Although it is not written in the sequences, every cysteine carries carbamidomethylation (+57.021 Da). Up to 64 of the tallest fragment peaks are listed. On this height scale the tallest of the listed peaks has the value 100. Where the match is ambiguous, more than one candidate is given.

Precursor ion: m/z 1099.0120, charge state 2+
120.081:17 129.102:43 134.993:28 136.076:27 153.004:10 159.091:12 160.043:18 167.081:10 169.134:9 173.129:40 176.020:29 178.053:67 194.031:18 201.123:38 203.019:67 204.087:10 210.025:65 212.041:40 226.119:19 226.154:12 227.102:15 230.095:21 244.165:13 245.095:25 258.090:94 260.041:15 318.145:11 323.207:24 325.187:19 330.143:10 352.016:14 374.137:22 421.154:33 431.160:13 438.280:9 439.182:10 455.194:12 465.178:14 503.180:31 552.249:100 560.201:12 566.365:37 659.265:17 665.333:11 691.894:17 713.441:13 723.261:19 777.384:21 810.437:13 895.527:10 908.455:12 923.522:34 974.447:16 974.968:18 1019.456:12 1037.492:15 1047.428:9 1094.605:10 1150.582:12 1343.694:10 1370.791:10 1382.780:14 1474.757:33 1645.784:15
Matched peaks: y3 +CYL = 455.194, y4 +P = 552.249, y5 +L = 665.333, y7 +KD = 908.455, y8 +E = 1037.492, y9 +I = 1150.582, y12 +PQV = 1474.757, b3 +YGP = 318.145, b4 +M(ox) = 465.178, b6 +EE = 723.261, b9 +PQV = 1047.428, b14 = 1645.784, b6-CH4SO = 659.265, a9 = 1019.456, Imm-Y = 136.076
Proposed sequence: YGPM(ox)EEPQVIEKDLPCYL 99%
PTMs: oxidation on M4; Chemical formula: C98H149N21O32S2; Error: -1.1 ppm; Backbone bonds with an ion: 9 of 17; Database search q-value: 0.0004; Stretches of unproven order: Y1-P3, P7-V9, K12-D13, C16-L18

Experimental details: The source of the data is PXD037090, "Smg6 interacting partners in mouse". Sample: Mus musculus. Sample conditions: material: testis lysate; treatment: immunoprecipitation with anti-SMG6. Proteolysis was carried out with trypsin. Precursors were fragmented using HCD; instrument: LTQ Orbitrap Elite.